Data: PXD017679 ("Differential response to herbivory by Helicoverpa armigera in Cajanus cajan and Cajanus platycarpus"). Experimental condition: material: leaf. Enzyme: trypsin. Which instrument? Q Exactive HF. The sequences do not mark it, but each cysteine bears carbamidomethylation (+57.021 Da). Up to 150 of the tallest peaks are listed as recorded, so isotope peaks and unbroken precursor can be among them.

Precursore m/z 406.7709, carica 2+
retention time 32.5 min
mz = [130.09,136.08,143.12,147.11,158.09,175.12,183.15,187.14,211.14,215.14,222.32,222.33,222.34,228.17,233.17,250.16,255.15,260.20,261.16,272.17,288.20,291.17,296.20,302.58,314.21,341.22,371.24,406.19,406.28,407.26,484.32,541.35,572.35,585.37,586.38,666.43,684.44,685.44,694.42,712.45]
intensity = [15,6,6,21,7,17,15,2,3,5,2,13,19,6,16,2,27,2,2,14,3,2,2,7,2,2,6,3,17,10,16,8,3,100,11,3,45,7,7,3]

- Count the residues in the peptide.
  Length: 7 residues.

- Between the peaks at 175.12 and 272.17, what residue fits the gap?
  Gap 97.05: proline (P), residue mass 97.05.

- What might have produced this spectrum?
  KVTLVPR [firm, 98%]

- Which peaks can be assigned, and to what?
  - y_1, 175.12
- y_2, 272.17
- y_3, 371.24
- y_4, 484.32
- y_5, 585.37
- y_6, 684.44
- b_2, 228.17
- y_1-NH3, 158.09
- y_2-NH3, 255.15
- y_6-H2O, 666.43
- b_2-NH3, 211.14
- internal TL-CO, 187.14
- internal TL, 215.14
- internal VTL-H2O, 296.20
- internal VTL, 314.21
- y_5 isotope, 586.38
- y_6 isotope, 685.44

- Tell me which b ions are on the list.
  b2.

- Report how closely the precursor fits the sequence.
  The computed m/z is 406.7713; the error is therefore -0.9 ppm.